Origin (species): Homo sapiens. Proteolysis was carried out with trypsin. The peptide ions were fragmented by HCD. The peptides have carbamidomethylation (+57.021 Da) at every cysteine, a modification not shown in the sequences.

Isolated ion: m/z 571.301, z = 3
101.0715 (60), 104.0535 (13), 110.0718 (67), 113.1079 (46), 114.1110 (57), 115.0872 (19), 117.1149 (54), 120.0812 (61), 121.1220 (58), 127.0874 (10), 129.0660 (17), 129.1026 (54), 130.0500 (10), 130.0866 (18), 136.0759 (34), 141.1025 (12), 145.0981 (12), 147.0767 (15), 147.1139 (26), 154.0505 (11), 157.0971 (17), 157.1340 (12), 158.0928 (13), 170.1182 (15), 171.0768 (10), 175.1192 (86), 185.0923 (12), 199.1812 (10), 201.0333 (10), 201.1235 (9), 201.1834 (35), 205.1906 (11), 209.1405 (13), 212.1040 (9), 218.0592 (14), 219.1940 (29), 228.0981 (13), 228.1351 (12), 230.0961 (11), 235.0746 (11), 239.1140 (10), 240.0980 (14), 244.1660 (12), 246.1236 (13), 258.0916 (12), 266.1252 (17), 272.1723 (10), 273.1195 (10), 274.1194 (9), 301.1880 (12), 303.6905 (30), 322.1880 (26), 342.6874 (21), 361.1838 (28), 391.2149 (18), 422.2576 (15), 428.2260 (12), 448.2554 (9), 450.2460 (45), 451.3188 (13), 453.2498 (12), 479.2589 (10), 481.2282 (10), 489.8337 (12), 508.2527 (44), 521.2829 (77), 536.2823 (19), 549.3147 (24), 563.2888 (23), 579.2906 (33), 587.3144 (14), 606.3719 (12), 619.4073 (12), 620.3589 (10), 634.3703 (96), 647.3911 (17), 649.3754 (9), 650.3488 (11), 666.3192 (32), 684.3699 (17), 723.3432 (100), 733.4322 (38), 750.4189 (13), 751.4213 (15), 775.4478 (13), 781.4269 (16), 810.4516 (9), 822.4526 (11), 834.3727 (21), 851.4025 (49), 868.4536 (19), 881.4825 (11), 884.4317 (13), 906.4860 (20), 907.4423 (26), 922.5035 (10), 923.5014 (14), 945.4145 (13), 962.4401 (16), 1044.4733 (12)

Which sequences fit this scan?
{"AIHQALVQQGSAFADR": "99%"}

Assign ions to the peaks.
- 101.0715: imm(Q)
- 110.0718: imm(H)
- 120.0812: imm(F)
- 157.1340: a2
- 158.0928: y1-17
- 175.1192: y1
- 273.1195: y2-17
- 322.1880: b3
- 361.1838: y3
- 450.2460: b4
- 481.2282: y9-18^2
- 508.2527: y4
- 521.2829: b5
- 579.2906: y5
- 606.3719: a6
- 634.3703: b6
- 666.3192: y6
- 723.3432: y7
- 733.4322: b7
- 834.3727: y8-17
- 851.4025: y8
- 962.4401: y9-17